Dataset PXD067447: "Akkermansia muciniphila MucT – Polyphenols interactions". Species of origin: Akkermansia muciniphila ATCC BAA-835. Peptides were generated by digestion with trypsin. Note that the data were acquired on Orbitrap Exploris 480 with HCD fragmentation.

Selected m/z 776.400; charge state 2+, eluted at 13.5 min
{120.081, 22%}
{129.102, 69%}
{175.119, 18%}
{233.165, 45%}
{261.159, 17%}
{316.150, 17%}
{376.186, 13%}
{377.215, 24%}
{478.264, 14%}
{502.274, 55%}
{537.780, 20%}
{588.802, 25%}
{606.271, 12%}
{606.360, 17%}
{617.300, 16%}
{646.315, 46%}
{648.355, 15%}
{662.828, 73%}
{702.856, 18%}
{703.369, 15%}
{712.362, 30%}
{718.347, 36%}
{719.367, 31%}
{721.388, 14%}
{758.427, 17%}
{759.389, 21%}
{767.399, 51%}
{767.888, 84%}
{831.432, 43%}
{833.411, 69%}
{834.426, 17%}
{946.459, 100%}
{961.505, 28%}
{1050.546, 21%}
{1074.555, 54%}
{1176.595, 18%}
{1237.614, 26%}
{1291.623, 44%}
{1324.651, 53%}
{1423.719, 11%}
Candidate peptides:
1. FIDTNKNLNDTTR	90%
PTMs: none
Molecular formula: C65H106N20O24
Theoretical neutral mass: 1550.7689 Da
Explained intensity: 32%
Backbone bonds with an ion: 8 of 12
Source protein: Uncharacterized protein (Amuc_2153, B2UPT3)
Taxon: Akkermansia muciniphila
Measured neutral mass: 1550.785 Da
Order not fixed by the main ion series: T4-N5, L8-D10
Ions assigned: 833.411 [b7]; 646.315 [y11^2]; 233.165 [a2]; 1291.623 [y11]; 719.367 [b6]; 961.505 [y8]; 588.802 [y10^2]; 377.215 [y3]; 120.081 [imm(F)]; 1176.595 [y10]; 702.856 [y12^2]; 175.119 [y1]; 261.159 [b2]; 376.186 [b3]